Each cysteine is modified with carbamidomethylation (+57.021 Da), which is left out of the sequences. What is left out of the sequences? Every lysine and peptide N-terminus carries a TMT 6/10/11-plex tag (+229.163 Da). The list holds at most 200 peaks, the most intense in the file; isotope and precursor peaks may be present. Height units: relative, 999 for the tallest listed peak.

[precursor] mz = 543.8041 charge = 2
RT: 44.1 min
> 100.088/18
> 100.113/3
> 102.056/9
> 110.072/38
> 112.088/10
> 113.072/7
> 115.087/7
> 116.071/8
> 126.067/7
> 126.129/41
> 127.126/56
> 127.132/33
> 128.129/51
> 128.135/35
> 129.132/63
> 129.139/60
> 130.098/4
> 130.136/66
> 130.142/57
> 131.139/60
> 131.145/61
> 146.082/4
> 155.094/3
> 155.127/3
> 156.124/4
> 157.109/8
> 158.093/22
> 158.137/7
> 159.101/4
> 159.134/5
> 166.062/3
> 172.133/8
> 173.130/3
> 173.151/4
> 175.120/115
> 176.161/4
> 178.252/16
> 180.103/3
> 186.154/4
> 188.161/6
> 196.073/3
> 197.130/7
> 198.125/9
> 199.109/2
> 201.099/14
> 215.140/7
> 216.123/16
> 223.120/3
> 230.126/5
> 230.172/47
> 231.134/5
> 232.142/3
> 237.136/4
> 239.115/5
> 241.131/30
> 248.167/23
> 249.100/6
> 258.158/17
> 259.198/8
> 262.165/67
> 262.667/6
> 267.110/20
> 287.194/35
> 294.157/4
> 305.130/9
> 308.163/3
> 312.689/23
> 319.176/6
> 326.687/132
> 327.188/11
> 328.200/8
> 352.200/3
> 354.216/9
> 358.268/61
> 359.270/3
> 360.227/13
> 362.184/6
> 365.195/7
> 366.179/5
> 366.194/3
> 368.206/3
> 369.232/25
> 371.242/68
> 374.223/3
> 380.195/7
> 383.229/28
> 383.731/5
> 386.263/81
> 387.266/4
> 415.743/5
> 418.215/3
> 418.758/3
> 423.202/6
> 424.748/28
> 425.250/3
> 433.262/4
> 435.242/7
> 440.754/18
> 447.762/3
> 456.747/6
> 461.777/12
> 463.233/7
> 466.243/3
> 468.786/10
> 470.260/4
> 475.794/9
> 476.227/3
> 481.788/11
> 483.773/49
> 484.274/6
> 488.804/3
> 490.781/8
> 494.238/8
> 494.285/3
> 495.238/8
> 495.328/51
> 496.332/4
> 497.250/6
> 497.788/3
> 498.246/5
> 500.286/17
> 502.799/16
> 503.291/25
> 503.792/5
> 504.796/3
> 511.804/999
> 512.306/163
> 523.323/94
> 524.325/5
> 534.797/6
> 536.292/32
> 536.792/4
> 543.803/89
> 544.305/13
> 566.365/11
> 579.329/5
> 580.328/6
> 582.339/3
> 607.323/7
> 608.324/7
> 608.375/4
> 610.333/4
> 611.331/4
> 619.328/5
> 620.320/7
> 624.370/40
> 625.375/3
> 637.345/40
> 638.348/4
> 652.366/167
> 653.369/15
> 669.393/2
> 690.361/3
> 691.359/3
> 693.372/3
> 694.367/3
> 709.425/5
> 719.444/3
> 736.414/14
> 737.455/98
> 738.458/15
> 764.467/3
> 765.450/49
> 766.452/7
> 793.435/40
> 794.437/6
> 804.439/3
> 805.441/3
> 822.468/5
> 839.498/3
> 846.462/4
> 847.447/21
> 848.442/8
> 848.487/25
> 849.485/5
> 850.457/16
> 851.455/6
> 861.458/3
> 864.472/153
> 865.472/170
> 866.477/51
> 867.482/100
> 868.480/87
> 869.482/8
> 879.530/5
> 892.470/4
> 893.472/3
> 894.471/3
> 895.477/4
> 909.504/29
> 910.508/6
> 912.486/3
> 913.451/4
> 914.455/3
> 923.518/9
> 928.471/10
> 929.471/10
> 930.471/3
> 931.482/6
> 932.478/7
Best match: GVHEIM[Oxidation]R, probability 99%
Modified residues: oxidation on M6
Chemical formula: C43[13C]4H80N13[15N]O13S
Calculated mass: 1085.5855 Da
Bond coverage: 6 of 6
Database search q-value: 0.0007
Measured neutral mass: 1085.594 Da
What each peak is:
* 511.804 = precursor-CH4SO++
* 652.366 = b4+
* 512.306 = precursor-CH4SO++ iso1
* 326.687 = b4++
* 175.120 = y1+
* 737.455 = a5+
* 523.323 = b3+
* 543.803 = precursor++
* 386.263 = b2+
* 371.242 = y3-CH4SO+
* 130.136 = reporter
* 129.132 = reporter
* 358.268 = a2+
* 131.145 = reporter
* 131.139 = reporter
* 129.139 = reporter
* 130.142 = reporter
* 127.126 = reporter
* 128.129 = reporter
* 495.328 = a3+
* 765.450 = b5+
* 230.172 = intact tag
* 126.129 = reporter
* 624.370 = a4+
* 637.345 = y5-CH4SO+
* 110.072 = immonium H
* 287.194 = b1+
* 128.135 = reporter
* 127.132 = reporter
* 383.229 = b5++
* 848.487 = b6-CH4SO+
* 158.093 = y1-NH3+
* 258.158 = y2-CH4SO+
* 500.286 = y4-CH4SO+
* 653.369 = b4+ iso1
* 738.458 = a5+ iso1
* 736.414 = y6-CH4SO+
* 544.305 = precursor++ iso1
* 327.188 = b4++ iso1
* 112.088 = immonium R-NH3
* 102.056 = immonium E
* 305.130 = y2-NH3+
* 157.109 = y1-H2O+
* 259.198 = a1+
* 435.242 = y3+
* 380.195 = HEI internal
* 766.452 = b5+ iso1
* 362.184 = HEI-H2O internal
* 456.747 = b6++
* 534.797 = precursor-H2O++
* 366.179 = VHE internal
* 524.325 = b3+ iso1
* 849.485 = b6-CH4SO+ iso1
* 383.731 = b5++ iso1
* 387.266 = b2+ iso1
* 638.348 = y5-CH4SO+ iso1
* 496.332 = a3+ iso1
* 625.375 = a4+ iso1
* 912.486 = b6+
* 894.471 = b6-H2O+
* 418.215 = y3-NH3+
* 359.270 = a2+ iso1
* 374.223 = b5-H2O++

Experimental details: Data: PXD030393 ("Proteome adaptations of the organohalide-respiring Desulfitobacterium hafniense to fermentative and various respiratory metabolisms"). Sample from Desulfitobacterium hafniense DCB-2. Sample details: strain: DCB-2; material: cells; extract: OFF-Gel peptide fraction; fraction: 10. Cleaved with trypsin. Run on Orbitrap Fusion Lumos, fragmented with HCD.